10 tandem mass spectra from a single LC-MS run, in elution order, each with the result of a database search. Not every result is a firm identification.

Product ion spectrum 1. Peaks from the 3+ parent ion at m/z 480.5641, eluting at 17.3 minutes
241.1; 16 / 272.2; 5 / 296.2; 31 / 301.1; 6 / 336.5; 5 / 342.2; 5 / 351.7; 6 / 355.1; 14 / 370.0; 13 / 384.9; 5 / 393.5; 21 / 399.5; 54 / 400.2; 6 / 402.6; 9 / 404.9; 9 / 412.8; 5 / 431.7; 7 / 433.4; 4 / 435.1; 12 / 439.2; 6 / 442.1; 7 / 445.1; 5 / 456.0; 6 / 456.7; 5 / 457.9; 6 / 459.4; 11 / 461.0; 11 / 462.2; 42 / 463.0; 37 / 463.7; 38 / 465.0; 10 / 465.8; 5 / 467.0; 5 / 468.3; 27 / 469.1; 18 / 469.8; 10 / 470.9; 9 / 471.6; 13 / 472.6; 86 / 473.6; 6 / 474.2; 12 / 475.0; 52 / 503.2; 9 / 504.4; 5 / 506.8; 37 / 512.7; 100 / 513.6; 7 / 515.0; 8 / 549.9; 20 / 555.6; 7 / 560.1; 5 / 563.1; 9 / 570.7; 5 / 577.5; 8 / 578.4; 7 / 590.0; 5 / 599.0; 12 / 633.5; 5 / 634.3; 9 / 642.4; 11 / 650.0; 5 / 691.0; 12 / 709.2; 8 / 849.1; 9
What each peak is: nothing assigned
Best candidate: no confident match

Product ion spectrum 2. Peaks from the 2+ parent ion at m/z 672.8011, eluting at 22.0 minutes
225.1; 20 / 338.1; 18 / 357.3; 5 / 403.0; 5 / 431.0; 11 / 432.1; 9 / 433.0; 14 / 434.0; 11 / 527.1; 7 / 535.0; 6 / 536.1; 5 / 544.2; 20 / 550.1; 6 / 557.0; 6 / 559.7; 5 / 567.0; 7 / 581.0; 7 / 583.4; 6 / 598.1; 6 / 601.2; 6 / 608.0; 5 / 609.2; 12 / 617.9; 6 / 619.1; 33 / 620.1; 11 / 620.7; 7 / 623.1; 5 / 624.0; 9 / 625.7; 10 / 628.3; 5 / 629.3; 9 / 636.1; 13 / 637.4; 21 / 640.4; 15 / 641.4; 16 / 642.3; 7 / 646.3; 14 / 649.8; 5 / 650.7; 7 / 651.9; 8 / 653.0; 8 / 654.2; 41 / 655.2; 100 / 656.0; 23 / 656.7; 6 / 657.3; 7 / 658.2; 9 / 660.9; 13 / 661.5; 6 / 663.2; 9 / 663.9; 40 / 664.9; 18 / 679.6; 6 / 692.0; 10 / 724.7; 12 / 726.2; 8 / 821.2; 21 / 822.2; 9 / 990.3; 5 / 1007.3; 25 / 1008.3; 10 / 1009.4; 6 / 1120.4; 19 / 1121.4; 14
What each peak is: 225.1 is b2 | 338.1 is b3 | 403.0 is y3 | 601.2 is y5-H2O | 619.1 is y5 | 620.1 is y5 M+1 | 629.3 is y10++ | 663.9 is prec-H2O++ | 726.2 is b6 | 821.2 is y7 | 822.2 is y7 M+1 | 990.3 is y8-NH3 | 1007.3 is y8 | 1008.3 is y8 M+1 | 1120.4 is y9 | 1121.4 is y9 M+1
Best candidate: SHIWSDTDNNR
Match probability: 90%

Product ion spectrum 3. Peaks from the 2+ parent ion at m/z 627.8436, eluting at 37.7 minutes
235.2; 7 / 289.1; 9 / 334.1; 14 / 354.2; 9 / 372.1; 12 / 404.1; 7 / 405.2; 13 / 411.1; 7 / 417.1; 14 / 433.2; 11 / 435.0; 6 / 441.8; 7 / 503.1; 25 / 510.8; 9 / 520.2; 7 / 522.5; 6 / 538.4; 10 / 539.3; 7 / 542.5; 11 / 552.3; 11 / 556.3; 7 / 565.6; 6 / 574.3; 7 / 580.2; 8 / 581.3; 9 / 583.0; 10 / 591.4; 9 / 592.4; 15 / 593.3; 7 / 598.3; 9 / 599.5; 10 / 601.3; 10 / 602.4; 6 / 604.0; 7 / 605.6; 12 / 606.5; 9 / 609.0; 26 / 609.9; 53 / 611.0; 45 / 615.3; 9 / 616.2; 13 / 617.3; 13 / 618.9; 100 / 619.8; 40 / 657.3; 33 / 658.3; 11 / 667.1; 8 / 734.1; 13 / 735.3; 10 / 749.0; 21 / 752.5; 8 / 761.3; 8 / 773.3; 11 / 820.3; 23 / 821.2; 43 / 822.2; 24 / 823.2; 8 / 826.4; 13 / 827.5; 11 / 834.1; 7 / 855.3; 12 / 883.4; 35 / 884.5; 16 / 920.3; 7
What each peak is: 289.1 is y2 | 372.1 is b5 | 404.1 is y3 | 411.1 is b6-H2O | 503.1 is y4 | 520.2 is y10++ | 592.4 is y12++ | 616.2 is y5 | 618.9 is prec-H2O++ | 752.5 is b9 | 826.4 is y7 | 883.4 is y8 | 884.5 is y8 M+1
Best candidate: ASGGVGPIIVDNR
Match probability: 95%

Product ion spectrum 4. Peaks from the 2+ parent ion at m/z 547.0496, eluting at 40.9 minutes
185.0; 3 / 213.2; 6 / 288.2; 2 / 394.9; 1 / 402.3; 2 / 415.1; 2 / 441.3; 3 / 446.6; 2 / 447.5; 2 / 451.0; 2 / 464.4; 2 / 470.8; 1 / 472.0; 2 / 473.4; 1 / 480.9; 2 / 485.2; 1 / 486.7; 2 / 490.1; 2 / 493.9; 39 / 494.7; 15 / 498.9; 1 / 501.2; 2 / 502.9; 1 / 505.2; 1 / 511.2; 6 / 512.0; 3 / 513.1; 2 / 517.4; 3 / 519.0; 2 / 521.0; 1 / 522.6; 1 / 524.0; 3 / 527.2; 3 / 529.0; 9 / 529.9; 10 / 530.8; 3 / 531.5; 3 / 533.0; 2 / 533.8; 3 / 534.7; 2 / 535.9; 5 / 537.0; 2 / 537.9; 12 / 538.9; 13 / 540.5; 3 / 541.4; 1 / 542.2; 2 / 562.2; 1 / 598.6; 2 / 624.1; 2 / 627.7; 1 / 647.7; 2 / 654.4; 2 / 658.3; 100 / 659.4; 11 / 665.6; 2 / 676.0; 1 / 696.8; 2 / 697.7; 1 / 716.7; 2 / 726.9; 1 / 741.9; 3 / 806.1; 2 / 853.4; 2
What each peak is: nothing assigned
Best candidate: no confident match

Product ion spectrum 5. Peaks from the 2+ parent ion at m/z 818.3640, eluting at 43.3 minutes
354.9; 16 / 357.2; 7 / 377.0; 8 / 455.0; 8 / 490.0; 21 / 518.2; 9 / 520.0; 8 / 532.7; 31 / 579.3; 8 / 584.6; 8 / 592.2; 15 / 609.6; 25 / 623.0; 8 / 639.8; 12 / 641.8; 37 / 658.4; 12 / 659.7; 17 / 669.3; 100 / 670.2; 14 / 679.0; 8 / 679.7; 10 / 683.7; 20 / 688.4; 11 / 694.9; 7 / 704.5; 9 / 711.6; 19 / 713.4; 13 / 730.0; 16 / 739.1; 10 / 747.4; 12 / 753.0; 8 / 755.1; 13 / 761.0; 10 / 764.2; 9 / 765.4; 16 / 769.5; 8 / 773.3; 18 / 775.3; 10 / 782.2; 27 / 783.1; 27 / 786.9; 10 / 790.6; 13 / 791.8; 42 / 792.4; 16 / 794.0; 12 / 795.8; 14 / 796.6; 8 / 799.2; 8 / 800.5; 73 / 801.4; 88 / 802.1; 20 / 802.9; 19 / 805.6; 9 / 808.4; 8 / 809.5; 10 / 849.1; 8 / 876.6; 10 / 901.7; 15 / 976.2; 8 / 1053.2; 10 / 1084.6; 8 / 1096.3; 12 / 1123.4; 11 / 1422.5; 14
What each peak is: 377.0 is b3 | 579.3 is y5 | 669.3 is b5 | 670.2 is b5 M+1 | 809.5 is prec-H2O++ | 1096.3 is y10 | 1422.5 is y12
Best candidate: NVYYEADSDSIMTK
Match probability: 45%
Next best: something unlisted [55%]

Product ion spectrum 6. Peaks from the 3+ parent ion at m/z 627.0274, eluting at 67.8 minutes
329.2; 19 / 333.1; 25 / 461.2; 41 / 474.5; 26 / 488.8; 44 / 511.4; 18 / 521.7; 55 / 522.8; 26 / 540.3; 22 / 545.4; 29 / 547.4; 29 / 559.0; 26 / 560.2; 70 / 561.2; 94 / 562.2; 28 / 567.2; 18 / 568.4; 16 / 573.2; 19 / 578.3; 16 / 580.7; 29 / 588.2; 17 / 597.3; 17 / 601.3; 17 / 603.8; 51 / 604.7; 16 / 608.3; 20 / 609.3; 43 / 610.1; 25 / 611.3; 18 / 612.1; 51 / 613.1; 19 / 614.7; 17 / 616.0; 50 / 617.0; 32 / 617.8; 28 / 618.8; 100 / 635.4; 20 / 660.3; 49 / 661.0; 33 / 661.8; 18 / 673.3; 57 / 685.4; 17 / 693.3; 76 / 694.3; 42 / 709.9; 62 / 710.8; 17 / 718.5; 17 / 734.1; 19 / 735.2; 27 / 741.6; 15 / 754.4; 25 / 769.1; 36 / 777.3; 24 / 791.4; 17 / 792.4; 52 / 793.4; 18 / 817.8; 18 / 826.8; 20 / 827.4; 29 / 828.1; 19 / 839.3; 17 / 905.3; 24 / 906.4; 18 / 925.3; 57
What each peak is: nothing assigned
Best candidate: no peptide assigned

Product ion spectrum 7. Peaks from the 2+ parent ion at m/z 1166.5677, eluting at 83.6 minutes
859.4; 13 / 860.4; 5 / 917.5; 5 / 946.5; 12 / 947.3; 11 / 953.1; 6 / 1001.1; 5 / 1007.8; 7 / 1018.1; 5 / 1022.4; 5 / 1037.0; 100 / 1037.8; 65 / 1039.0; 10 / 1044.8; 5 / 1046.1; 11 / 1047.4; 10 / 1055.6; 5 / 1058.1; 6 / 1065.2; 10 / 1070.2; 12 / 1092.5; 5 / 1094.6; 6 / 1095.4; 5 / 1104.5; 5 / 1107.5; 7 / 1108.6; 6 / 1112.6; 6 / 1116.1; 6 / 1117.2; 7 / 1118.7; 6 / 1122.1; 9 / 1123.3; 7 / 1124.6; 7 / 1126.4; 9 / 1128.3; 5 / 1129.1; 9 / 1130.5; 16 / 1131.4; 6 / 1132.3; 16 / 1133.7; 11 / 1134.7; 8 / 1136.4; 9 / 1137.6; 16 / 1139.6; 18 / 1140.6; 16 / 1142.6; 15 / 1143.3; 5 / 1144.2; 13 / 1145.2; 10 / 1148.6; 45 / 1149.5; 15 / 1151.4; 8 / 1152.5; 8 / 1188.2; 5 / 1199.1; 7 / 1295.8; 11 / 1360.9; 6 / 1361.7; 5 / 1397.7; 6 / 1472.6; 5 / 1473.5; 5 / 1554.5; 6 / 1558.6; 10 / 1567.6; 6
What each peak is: nothing assigned
Best candidate: no confident match

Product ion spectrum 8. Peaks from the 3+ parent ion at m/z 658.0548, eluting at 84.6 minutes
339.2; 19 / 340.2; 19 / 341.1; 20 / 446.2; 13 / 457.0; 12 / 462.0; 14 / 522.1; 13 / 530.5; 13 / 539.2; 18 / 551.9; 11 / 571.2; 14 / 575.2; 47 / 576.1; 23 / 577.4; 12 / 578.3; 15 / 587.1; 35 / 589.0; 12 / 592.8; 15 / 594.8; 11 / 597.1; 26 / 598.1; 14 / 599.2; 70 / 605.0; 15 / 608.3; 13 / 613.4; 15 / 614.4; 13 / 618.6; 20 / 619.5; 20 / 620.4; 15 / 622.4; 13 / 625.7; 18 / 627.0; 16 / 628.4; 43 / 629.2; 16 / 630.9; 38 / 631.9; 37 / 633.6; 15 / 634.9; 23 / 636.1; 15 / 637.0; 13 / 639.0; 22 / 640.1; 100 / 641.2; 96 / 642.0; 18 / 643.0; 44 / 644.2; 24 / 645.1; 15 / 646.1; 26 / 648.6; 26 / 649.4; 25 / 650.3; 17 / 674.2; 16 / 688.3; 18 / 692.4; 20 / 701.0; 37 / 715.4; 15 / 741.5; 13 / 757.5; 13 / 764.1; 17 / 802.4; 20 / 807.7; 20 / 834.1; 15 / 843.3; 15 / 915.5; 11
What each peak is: 339.2 is b3-H2O | 446.2 is y4 | 522.1 is y9++ | 575.2 is y5 | 576.1 is y5 M+1 | 578.3 is y10++ | 643.0 is b11++ | 688.3 is y6 | 764.1 is b13++ | 807.7 is b14++ | 843.3 is b15++
Best candidate: IDKLPYSIQILLESAIR
Match probability: 40%
Next best: something unlisted [60%]

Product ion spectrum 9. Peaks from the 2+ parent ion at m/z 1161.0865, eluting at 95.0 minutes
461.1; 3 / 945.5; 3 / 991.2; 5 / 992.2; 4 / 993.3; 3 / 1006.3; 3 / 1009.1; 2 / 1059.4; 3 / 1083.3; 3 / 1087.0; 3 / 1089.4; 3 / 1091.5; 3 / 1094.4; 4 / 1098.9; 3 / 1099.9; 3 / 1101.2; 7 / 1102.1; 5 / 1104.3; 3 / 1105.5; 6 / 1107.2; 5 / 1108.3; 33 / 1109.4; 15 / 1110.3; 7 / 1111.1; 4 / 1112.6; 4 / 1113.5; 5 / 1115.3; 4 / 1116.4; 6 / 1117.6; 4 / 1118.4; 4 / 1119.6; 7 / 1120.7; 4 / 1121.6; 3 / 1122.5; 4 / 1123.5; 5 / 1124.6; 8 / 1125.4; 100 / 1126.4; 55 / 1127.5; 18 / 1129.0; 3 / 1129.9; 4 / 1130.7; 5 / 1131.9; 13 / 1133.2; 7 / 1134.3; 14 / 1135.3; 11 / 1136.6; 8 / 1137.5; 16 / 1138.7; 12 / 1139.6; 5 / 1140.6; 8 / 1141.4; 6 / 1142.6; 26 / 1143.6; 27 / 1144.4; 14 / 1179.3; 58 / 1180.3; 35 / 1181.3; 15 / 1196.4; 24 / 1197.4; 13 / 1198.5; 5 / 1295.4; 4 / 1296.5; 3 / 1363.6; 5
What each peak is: nothing assigned
Best candidate: no confident match

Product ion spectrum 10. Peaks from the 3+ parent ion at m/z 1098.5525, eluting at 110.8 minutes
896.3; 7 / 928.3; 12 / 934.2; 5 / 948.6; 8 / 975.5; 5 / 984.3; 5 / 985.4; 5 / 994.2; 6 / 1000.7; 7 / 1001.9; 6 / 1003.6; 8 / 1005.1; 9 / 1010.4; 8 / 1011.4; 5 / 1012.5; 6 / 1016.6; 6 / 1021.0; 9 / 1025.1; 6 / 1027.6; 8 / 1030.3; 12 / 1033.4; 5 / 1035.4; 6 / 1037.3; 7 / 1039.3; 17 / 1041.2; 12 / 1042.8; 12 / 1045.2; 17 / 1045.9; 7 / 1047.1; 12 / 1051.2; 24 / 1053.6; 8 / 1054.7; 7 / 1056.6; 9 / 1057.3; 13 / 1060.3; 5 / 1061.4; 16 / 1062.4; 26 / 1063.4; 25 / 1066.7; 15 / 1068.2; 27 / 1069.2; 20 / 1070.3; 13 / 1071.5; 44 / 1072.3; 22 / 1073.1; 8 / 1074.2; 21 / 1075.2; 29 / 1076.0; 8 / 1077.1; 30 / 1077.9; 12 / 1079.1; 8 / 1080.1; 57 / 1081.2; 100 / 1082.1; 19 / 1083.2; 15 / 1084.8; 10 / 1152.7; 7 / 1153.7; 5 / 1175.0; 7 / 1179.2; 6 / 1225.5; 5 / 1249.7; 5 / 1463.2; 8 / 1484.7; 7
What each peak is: nothing assigned
Best candidate: unknown

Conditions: Digestion: trypsin. Fragmented using CID. Fragment masses are of low resolution, good to about 0.5 m/z.